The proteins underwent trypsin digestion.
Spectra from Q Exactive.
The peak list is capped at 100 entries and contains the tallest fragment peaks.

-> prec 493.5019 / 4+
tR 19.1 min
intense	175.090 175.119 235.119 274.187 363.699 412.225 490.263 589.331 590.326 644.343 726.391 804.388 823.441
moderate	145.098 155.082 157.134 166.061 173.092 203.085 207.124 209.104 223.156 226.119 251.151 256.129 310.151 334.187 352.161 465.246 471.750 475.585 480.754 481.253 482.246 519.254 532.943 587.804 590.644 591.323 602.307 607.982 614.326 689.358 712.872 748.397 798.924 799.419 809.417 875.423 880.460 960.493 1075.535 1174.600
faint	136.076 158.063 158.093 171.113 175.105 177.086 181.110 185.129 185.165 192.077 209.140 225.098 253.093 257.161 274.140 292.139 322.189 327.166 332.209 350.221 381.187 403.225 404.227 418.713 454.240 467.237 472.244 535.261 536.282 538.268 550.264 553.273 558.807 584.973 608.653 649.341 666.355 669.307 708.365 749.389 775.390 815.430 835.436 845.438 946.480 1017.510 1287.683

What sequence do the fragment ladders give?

With a charge of 4+, the precursor at m/z 493.5019 amounts to 1969.978 Da as a neutral molecule.

y ions in order from the C-terminus, measured from water plus a proton (19.018):
y1 175.119: +156.101 = R
y2 274.187: +99.068 = V
y3 403.225: +129.038 = E
y4 490.263: +87.038 = S
y5 589.331: +99.068 = V
y6 726.391: +137.060 = H
y7 823.441: +97.050 = P
y8 960.493: +137.052 = H
y9 1075.535: +115.042 = D
y10 1174.600: +99.065 = V
y11 1287.683: +113.083 = L/I
From the last y ion up to MH+: 683.30 = an unresolved gap

Result: (683.30 Da)LVDHPHVSEVR, incomplete where a mass is shown. Any L could be I.

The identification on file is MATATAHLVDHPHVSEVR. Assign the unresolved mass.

- MATATAH: calculated 683.306, observed 683.30
The peptide's calculated mass is 1969.979 Da.

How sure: confident
Assigned peaks: 175.119 y1; 274.187 y2; 403.225 y3; 490.263 y4; 589.331 y5; 726.391 y6; 363.699 y6(2+); 823.441 y7; 412.225 y7(2+); 960.493 y8; 480.754 y8(2+); 1075.535 y9; 538.268 y9(2+); 1174.600 y10; 587.804 y10(2+); 1287.683 y11; 644.343 y11(2+); 712.872 y12(2+); 475.585 y12(3+); 748.397 y13(2+); 798.924 y14(2+); 532.943 y14(3+); 203.085 b2; 158.093 y1-NH3; 257.161 y2-NH3; 471.750 y8-H2O(2+); 175.090 a2; 145.098 int. AT-CO; 155.082 int. AT-H2O; 173.092 int. AT; 181.110 int. AH-CO; 207.124 int. HP-CO; 209.104 int. AH; 223.156 int. HL-CO; 225.098 int. DH-CO; 235.119 int. HP; 251.151 int. HL; 253.093 int. DH; 256.129 int. TAT-H2O; 274.140 int. TAT; 292.139 int. TAH-H2O; 310.151 int. TAH; 322.189 int. AHL; 334.187 int. PHV; 350.221 int. HLV; 352.161 int. VDH; 381.187 int. ATAH; 465.246 int. HLVD; 550.264 int. PHVSE; 481.253 y8(2+) isotope; 799.419 y14(2+) isotope